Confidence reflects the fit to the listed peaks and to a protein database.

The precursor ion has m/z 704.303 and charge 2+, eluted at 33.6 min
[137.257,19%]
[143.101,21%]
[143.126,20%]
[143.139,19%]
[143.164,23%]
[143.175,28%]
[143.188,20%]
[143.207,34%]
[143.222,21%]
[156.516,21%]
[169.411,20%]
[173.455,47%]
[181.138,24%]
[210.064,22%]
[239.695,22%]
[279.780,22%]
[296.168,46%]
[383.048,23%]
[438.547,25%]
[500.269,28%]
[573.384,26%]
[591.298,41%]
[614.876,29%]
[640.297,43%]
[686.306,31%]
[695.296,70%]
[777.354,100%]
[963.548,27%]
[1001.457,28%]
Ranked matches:
- ENYSHHTQDDR[Label:13C(6)]	near certain, 99%
Formula: C50[13C]6H80N20O23 | Calculated monoisotopic mass: 1406.5906 Da | Explained intensity: 31% | Bonds covered: 4 of 10 | Protein's organism: Homo sapiens | Measured neutral mass: 1406.591 Da | Stretches of unproven order: E1-H5, T7-D9
Peak identities: 181.138 (y1) | 296.168 (y2) | 640.297 (y5) | 777.354 (y6) | 695.296 (parent-H2O^2)

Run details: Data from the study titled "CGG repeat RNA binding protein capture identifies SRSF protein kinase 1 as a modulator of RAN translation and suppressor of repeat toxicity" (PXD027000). Sample organism: Homo sapiens. Recorded for this sample: strain: HEK293T; material: cells; extract: FLAG pull-down of PP7-tagged RNA. Protease used: trypsin. The peptide ions were fragmented by HCD; the mass spectrometer was Orbitrap Fusion.